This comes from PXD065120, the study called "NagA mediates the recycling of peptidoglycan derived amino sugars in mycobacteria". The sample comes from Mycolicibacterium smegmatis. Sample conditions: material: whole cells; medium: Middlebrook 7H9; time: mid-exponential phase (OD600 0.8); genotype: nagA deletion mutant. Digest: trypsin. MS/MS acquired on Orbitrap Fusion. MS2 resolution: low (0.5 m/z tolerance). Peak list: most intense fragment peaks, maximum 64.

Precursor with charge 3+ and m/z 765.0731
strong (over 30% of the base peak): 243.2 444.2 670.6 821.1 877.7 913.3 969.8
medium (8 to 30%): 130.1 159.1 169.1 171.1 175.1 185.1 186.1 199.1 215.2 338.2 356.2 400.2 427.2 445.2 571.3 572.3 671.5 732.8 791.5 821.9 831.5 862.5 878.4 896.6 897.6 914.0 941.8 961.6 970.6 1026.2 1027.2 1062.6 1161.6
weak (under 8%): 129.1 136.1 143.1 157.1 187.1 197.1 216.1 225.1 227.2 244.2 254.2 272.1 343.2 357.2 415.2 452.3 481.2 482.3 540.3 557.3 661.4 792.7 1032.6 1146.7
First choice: ELLIAIGEDPEREGLVDTPAR
Confidence: 99%
Mods: none
Chemical formula: C99H165N27O35
Calculated monoisotopic mass: 2292.1961 Da
Precursor mass error: +0.6 ppm
Intensity explained: 53%
From protein: GTP cyclohydrolase 1 (folE, I7FU46)
Location: 28-48
Neutral mass: 2292.197 Da
Order taken from the database: E1-L2, G7-D9, P10-E11, R12-D17, P19-A20
Annotated peaks:
ion	m/z
y1-H2O	157.1
y1	175.1
a2	215.2
b2-H2O	225.1
b2	243.2
b3-H2O	338.2
y3	343.2
b3	356.2
b3 13C	357.2
y4-NH3	427.2
y4	444.2
y4 13C	445.2
b5	540.3
y10++	557.3
y12-H2O++	661.4
y12++	670.6
y15++	821.1
y16++	877.7
y17++	913.3
y18++	969.8
y19++	1026.2